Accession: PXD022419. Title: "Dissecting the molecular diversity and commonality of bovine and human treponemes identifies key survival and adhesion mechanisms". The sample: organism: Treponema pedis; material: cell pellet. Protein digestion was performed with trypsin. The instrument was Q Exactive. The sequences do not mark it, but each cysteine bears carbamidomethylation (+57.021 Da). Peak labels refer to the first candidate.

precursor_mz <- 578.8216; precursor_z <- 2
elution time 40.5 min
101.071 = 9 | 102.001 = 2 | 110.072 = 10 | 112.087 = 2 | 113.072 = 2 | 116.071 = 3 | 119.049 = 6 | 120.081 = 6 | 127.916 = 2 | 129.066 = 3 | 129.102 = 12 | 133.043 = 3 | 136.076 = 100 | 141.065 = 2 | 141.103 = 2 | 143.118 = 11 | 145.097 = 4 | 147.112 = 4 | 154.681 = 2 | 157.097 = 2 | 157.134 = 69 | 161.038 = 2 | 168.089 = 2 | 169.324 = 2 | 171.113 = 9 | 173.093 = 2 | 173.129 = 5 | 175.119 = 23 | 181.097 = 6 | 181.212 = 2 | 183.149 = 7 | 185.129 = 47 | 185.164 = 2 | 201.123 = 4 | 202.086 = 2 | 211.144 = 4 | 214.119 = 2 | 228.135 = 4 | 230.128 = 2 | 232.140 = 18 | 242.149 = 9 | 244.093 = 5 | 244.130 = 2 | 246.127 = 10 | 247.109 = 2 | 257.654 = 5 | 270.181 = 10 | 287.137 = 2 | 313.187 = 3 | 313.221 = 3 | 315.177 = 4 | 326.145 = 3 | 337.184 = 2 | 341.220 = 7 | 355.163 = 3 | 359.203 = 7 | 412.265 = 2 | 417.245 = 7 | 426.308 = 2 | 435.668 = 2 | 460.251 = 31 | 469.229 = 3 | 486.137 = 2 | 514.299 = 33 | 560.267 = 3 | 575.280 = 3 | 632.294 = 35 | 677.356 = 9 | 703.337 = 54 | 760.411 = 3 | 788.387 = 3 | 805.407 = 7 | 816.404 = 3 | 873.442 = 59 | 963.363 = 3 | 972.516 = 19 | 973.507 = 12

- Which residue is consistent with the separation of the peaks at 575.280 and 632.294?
  Measured gap 57.014 versus residue mass 57.021: a match to glycine (G).

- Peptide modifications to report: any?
  No reportable modification.

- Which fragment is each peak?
  internal AG-CO (101.071) | R-NH3 immonium (112.087) | internal AG (129.066) | internal VG-CO (129.102) | internal GL-CO (143.118) | internal VG (157.097) | a2 (157.134) | internal GL (171.113) | y1 (175.119) | b2 (185.129) | y2 (232.140) | internal GLA (242.149) | internal AGD (244.093) | internal IVG (270.181) | a4 (313.221) | b4 (341.220) | y4 (460.251) | y5 (575.280) | y6 (632.294) | y7 (703.337) | y9 (873.442) | y10 (972.516)

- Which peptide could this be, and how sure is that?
  AIVGLAGDVEGR
Est. probability: 0.98

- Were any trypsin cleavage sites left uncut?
  Zero.

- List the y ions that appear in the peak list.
  y1, y2, y4, y5, y6, y7, y9 and y10.